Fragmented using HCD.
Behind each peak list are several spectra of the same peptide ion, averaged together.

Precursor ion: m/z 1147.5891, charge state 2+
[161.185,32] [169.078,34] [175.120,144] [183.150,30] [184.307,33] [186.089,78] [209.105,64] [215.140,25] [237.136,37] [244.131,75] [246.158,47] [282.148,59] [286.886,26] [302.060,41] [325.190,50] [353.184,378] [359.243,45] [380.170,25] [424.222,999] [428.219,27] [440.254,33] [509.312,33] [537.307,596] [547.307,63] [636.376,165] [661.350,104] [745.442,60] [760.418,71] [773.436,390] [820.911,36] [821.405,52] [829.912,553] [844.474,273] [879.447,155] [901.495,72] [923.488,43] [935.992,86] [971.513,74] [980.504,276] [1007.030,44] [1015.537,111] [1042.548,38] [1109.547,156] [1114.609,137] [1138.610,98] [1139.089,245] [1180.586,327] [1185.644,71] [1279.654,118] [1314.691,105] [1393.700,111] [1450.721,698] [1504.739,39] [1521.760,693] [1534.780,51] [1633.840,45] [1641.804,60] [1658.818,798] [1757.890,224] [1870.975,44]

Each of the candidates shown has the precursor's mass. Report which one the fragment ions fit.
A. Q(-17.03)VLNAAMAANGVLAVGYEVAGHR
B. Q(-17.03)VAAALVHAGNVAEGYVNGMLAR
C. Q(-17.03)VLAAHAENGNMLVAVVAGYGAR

Best fit: B
Matched b and y ions stand at 3 for A, 37 for B and 3 for C.

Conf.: confident
Peak assignments: 175.120 -> y1, 246.158 -> y2, 359.243 -> y3, 547.307 -> y5, 661.350 -> y6, 760.418 -> y7, 923.488 -> y8, 980.504 -> y9, 1109.547 -> y10, 1180.586 -> y11, 1279.654 -> y12, 1393.700 -> y13, 1450.721 -> y14, 1521.760 -> y15, 1658.818 -> y16, 829.912 -> y16^2, 1757.890 -> y17, 879.447 -> y17^2, 1870.975 -> y18, 935.992 -> y18^2, 971.513 -> y19^2, 1007.030 -> y20^2, 1042.548 -> y21^2, 282.148 -> b3, 353.184 -> b4, 424.222 -> b5, 537.307 -> b6, 636.376 -> b7, 773.436 -> b8, 844.474 -> b9, 901.495 -> b10, 1015.537 -> b11, 1114.609 -> b12, 1185.644 -> b13, 1314.691 -> b14, 1534.780 -> b16, 1633.840 -> b17, 1504.739 -> y15-NH3, 1641.804 -> y16-NH3, 820.911 -> y16-H2O^2, 821.405 -> y16-NH3^2, 325.190 -> a4, 509.312 -> a6, 745.442 -> a8, 1139.089 -> precursor-NH3^2, 209.105 -> internal HA, 237.136 -> internal VH, 380.170 -> internal HAGN